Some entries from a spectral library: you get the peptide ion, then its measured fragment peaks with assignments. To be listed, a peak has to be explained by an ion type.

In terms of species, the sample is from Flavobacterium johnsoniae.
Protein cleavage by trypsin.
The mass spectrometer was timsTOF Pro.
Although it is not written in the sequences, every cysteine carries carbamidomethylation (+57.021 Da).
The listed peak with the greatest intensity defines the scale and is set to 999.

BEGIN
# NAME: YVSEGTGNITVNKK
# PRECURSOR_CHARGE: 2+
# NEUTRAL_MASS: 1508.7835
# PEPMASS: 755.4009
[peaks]
  235.144 34 [a(2)]
  350.169 66 [b(3)]
  389.250 62 [y(3)]
  479.210 23 [b(4)]
  572.310 28 [y(11)-NH3^2]
  589.365 89 [y(5)]
  615.824 44 [y(12)-NH3^2]
  624.336 249 [y(12)^2]
  673.863 16 [y(13)^2]
  702.455 35 [y(6)]
  816.491 20 [y(7)]
  873.521 101 [y(8)]
  974.569 22 [y(9)]
  1031.589 185 [y(10)]
  1121.543 13 [b(11)]
  1160.637 27 [y(11)]
  1230.651 10 [y(12)-NH3]
  1247.673 163 [y(12)]
  1328.714 21 [y(13)-H2O]
  1509.792 999 [p]
END
Probability: 99%